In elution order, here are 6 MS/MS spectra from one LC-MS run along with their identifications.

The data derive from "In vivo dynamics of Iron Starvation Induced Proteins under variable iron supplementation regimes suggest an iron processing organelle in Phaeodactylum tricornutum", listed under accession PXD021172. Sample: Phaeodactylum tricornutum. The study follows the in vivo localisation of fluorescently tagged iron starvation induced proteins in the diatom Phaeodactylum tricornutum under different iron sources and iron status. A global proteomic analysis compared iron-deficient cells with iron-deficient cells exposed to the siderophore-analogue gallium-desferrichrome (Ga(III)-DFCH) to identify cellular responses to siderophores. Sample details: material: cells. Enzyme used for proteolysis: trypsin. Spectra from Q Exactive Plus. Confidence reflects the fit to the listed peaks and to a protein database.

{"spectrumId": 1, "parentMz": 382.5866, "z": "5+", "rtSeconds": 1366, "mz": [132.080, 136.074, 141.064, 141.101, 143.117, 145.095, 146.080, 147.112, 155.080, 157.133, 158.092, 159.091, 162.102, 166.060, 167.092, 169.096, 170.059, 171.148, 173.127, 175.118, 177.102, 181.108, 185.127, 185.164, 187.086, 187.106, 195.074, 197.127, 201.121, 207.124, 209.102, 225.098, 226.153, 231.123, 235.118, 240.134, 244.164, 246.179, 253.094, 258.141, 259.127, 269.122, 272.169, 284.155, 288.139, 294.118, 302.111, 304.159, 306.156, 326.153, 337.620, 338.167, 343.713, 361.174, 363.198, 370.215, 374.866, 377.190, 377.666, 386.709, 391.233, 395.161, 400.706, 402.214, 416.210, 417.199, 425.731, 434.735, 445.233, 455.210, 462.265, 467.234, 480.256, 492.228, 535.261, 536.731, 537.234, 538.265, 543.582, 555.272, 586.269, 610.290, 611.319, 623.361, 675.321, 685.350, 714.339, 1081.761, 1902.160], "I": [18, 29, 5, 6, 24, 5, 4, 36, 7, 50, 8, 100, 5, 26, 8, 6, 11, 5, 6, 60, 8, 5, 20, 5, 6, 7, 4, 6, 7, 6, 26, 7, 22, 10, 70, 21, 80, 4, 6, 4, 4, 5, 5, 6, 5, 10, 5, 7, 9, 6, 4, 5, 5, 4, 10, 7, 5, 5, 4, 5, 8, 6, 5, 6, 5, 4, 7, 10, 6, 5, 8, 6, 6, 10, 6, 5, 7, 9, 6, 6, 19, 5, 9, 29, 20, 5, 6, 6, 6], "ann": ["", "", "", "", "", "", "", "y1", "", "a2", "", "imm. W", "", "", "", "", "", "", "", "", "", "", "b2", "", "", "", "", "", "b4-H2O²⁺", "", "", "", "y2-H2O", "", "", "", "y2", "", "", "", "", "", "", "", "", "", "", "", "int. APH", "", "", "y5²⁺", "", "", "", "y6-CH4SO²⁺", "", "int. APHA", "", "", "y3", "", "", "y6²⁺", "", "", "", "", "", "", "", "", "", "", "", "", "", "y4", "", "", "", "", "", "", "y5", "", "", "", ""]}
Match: LAPHAGEWDEKHM[Oxidation]FPK
Probability: 0.90
Monoisotopic mass: 1907.8989 Da

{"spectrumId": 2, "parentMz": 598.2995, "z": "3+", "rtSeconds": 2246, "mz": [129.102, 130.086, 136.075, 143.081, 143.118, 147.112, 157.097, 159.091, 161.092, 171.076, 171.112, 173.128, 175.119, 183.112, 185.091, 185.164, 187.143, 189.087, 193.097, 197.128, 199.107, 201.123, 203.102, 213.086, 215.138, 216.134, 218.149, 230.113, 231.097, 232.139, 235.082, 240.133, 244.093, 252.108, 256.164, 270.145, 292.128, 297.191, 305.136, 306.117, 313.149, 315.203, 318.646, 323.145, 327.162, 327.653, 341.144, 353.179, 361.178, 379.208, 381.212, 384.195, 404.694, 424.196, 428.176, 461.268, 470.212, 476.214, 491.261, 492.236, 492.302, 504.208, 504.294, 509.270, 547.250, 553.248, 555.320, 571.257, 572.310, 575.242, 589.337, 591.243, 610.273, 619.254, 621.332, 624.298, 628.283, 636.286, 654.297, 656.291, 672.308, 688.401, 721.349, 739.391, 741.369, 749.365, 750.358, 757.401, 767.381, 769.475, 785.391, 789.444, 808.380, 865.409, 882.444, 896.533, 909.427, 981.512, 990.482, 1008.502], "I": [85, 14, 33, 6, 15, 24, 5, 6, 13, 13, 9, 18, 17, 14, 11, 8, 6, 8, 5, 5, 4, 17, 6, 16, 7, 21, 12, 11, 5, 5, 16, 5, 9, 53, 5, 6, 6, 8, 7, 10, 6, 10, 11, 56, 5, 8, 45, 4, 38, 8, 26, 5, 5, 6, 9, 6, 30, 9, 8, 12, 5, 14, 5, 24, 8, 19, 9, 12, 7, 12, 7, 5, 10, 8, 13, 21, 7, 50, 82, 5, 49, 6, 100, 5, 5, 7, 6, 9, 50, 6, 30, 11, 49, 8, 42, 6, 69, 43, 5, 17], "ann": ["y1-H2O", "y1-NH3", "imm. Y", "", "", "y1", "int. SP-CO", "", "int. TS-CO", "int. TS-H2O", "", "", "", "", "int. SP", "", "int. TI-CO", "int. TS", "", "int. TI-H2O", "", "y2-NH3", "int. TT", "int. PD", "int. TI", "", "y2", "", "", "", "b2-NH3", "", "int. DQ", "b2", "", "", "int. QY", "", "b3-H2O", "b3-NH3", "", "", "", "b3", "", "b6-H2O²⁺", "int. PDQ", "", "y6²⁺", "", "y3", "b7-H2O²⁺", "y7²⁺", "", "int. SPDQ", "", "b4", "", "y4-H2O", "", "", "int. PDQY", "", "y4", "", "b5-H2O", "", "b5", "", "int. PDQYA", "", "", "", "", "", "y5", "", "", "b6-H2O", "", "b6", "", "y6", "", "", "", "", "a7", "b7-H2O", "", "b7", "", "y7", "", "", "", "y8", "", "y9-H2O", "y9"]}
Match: NHAFTTIVTSPDQYAK
Probability: 0.99
Monoisotopic mass: 1791.8792 Da

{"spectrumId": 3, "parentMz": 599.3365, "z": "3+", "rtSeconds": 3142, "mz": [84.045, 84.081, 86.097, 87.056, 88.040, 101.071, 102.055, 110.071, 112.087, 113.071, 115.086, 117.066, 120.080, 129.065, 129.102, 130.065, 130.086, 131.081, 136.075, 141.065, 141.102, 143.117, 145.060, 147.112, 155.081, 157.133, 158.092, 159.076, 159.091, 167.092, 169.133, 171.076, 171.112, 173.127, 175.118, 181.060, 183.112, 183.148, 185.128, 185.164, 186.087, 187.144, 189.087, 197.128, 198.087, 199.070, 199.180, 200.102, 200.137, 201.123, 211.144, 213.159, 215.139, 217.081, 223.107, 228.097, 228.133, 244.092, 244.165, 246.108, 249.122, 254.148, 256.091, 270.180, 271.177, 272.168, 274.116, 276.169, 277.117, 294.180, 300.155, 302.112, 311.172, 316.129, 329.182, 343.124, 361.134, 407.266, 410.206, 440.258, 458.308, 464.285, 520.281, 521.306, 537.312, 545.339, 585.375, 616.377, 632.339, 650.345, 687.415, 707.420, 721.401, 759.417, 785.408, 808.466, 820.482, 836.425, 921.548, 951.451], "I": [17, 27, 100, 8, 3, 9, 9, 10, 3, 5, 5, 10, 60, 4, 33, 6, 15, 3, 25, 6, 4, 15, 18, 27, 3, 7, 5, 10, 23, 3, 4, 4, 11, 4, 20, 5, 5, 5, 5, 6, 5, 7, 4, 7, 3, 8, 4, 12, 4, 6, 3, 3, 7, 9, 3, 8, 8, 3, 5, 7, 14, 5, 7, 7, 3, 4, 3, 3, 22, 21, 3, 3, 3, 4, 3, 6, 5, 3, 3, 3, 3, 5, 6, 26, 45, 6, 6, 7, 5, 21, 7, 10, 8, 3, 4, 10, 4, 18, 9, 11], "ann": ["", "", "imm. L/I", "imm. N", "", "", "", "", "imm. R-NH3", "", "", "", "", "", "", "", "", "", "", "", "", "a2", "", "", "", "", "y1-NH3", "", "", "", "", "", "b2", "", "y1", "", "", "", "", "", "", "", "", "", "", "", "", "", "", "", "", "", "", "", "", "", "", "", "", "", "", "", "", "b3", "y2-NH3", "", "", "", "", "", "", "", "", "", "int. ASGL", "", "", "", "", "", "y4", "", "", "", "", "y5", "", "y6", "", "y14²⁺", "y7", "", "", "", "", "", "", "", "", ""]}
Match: GIVINAAPTSNAAASGLLR
Probability: 0.90
Monoisotopic mass: 1794.9952 Da
Probably mixed in: SGTDWEGGLFK [z=2] - b2 145.060, y1 147.112, b3 246.108, y2 294.180, b4 361.134, y3 407.266, y4 464.285, y5 521.306, y7 836.425, y8 951.451

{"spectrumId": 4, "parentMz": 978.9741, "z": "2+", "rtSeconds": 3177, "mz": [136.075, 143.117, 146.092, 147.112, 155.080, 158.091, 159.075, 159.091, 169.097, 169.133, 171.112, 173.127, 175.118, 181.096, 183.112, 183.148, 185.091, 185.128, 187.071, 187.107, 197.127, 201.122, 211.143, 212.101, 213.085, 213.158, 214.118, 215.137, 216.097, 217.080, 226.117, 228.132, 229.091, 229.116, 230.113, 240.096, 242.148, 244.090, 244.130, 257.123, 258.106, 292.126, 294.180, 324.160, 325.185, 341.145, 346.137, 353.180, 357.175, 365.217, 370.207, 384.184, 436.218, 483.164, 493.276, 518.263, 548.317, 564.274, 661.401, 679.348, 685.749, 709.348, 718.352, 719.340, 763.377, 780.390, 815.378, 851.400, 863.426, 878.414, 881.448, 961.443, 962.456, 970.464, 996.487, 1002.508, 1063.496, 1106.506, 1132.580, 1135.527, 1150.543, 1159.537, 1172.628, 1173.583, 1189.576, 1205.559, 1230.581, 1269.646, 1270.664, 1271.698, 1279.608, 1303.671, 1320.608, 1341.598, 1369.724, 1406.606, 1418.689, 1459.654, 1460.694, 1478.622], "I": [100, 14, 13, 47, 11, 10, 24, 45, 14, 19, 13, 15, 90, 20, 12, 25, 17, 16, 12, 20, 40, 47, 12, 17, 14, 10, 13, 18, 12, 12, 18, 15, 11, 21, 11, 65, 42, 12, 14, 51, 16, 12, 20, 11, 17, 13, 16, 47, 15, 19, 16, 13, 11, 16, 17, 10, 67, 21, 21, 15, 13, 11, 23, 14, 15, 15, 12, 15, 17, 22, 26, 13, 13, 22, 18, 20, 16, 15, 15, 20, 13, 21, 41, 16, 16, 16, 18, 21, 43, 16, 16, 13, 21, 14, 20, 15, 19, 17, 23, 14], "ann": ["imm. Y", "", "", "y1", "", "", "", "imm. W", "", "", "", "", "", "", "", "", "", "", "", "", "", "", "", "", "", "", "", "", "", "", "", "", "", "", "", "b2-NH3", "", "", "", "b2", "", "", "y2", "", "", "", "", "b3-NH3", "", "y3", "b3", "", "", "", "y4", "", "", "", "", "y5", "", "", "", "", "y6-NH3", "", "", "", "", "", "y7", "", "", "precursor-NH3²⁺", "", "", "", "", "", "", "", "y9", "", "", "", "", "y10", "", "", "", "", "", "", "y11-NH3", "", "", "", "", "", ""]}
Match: QQLQTQAYDTTWQAFK
Probability: 0.99
Monoisotopic mass: 1955.9377 Da

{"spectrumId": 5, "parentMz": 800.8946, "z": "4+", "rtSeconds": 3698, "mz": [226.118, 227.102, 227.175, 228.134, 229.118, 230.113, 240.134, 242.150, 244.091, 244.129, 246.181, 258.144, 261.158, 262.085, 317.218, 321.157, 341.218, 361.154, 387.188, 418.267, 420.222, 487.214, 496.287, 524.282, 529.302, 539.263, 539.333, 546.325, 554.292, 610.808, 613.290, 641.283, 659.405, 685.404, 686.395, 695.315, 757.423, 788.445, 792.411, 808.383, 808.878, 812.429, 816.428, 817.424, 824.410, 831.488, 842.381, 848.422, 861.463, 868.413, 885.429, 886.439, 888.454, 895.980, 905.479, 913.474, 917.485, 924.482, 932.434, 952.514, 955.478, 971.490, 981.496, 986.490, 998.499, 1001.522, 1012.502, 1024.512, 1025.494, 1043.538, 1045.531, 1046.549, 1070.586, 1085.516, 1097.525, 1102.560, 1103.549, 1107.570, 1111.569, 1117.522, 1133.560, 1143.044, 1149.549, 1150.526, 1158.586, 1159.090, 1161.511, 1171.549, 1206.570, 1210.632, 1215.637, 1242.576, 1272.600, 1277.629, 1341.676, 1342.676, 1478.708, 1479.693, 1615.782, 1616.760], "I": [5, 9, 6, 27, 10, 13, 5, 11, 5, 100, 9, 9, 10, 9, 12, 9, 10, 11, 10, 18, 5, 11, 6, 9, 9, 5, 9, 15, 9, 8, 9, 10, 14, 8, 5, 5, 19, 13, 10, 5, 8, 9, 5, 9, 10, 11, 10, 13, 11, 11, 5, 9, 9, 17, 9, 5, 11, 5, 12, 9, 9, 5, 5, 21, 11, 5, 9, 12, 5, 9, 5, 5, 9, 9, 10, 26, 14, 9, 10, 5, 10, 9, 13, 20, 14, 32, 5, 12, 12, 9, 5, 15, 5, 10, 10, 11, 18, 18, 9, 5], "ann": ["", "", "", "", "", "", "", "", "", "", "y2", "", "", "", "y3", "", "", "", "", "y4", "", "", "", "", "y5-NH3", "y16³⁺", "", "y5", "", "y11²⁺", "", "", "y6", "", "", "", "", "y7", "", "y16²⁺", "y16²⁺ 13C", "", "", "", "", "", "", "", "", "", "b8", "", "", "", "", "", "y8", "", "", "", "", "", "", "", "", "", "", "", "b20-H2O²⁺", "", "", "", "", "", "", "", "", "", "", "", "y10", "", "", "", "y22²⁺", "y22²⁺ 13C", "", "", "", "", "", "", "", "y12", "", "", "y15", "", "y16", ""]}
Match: MIDSSLTHPLFLVMHGGSGSTDEEIQTAVK
Probability: 0.90
Monoisotopic mass: 3199.5530 Da

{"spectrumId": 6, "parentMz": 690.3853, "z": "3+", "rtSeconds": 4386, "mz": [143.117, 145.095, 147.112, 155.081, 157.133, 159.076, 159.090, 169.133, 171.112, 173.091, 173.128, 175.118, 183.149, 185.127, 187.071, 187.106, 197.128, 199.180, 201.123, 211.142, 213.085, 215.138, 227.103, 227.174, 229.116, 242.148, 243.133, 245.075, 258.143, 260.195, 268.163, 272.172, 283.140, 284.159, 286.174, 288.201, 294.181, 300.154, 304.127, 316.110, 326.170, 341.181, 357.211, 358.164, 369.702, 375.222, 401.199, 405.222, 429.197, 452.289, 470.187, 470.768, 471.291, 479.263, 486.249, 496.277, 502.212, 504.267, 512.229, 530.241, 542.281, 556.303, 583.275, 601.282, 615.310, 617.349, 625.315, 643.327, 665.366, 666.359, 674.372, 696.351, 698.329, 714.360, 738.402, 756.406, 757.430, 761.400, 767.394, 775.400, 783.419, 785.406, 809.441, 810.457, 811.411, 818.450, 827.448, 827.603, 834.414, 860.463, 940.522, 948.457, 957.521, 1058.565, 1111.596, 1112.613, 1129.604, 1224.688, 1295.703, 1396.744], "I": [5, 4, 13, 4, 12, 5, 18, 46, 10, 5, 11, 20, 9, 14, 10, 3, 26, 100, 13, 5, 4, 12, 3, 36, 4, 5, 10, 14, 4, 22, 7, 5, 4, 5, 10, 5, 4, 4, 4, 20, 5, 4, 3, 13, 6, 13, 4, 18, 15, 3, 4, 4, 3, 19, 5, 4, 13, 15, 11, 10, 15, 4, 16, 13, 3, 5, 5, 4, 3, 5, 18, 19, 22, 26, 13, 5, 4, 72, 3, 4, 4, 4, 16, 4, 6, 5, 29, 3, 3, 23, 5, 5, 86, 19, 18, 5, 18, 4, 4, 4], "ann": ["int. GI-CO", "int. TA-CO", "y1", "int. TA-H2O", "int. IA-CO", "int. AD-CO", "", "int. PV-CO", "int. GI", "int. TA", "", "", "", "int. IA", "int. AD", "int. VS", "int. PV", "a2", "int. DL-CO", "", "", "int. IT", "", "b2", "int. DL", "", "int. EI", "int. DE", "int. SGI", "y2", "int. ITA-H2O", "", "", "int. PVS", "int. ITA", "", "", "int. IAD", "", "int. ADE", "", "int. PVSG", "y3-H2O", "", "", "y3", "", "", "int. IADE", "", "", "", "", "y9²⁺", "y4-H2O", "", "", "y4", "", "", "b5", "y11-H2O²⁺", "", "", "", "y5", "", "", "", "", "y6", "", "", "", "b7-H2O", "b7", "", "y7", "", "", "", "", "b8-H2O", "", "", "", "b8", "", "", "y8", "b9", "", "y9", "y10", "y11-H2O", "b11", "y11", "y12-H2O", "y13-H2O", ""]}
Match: IIADEITAIATPVSGIEDLK
Probability: 0.98
Monoisotopic mass: 2068.1304 Da